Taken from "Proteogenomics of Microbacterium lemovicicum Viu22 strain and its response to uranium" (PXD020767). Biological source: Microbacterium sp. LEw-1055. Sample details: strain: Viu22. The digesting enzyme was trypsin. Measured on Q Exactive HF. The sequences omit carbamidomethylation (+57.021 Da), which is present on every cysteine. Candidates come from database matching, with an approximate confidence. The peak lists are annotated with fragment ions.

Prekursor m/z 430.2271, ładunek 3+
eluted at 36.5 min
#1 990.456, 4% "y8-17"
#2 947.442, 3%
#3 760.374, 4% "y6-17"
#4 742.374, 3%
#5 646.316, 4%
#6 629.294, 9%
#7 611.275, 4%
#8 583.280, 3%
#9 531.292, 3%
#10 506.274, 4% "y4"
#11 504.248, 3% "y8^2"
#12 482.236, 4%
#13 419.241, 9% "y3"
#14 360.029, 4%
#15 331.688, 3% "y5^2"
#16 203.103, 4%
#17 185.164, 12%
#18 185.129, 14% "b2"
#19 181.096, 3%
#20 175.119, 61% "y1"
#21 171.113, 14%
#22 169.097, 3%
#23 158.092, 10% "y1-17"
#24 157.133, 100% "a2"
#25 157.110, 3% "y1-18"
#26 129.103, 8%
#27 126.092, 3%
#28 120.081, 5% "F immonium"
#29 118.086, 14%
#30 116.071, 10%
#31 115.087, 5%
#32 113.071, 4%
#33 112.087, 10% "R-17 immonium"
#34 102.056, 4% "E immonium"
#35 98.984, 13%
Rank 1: AIPTEDRSPFR [secure, 99%]
Mods: none
Elemental formula: C56H89N17O18
Theoretical neutral mass: 1287.6571 Da
Precursor error: +1.8 ppm
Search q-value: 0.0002